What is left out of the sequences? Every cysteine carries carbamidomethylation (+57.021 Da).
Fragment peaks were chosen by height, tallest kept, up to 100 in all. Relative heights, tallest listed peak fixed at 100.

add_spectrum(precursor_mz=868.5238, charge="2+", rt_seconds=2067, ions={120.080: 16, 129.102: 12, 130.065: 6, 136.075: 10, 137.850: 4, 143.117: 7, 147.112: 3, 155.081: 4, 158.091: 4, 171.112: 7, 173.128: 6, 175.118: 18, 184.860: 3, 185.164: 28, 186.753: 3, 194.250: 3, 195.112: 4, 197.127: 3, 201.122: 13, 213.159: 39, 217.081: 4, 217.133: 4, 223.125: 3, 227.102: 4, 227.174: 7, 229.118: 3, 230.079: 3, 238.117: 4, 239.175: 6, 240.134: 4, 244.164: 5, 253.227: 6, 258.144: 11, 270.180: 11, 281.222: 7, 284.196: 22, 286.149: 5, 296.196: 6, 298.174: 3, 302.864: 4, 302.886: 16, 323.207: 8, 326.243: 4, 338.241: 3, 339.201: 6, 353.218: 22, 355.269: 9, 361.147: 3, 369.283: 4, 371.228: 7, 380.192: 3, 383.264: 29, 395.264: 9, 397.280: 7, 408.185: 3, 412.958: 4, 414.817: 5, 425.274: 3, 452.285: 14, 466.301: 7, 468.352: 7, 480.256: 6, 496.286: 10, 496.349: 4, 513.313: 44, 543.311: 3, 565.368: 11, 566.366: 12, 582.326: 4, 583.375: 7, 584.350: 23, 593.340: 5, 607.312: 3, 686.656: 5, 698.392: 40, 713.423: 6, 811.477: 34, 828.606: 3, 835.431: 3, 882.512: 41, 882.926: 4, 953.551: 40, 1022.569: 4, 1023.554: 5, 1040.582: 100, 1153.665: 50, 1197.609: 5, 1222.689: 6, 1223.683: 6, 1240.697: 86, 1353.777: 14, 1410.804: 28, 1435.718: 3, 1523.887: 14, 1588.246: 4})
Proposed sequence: LVLGLSLSAALNAPIQR
How sure: 99%
Alternatives: none found
Modified residues: none
Calculated mass: 1735.0356 Da
Precursor error: -1.5 ppm
Intensity explained: 72%
From protein: Methylcrotonoyl-CoA carboxylase beta chain, mitochondrial (Mccc2, Q3ULD5)
Position in protein: 539-555
Protein's organism: Mus musculus
Neutral mass: 1735.033 Da
Stretches of unproven order: L1-V2, P14-Q16
Peaks accounted for:
  1040.582 y10
  1240.697 y12
  1153.665 y11
  513.313 y4
  882.512 y8
  953.551 y9
  698.392 y6
  213.159 b2
  811.477 y7
  383.264 b4
  185.164 a2
  1410.804 y14
  584.350 y5
  284.196 LGL internal
  175.118 y1
  1353.777 y13
  1523.887 y15
  201.122 LS internal
  270.180 VLG internal
  258.144 GLS internal
  565.368 b6-H2O
  496.286 y4-NH3
  355.269 a4
  171.112 LG internal
  583.375 b6
  143.117 LG-CO internal
  371.228 LGLS internal
  468.352 a5
  173.128 LS-CO internal
  1223.683 y12-H2O iso1
  339.201 PIQ internal
  1222.689 y12-H2O
  1023.554 y10-NH3
  286.149 y2-NH3
  496.349 b5
  1022.569 y10-H2O
  158.091 y1-NH3
  240.134 GLS-H2O internal
  326.243 b3

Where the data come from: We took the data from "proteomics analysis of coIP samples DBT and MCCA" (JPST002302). Sample from Mus musculus. Conditions of this sample: genotype: wild type; treatment: anti-MCCA antibody pull-down. The protease used was trypsin. MS2 spectra: HCD, acquired on Q Exactive.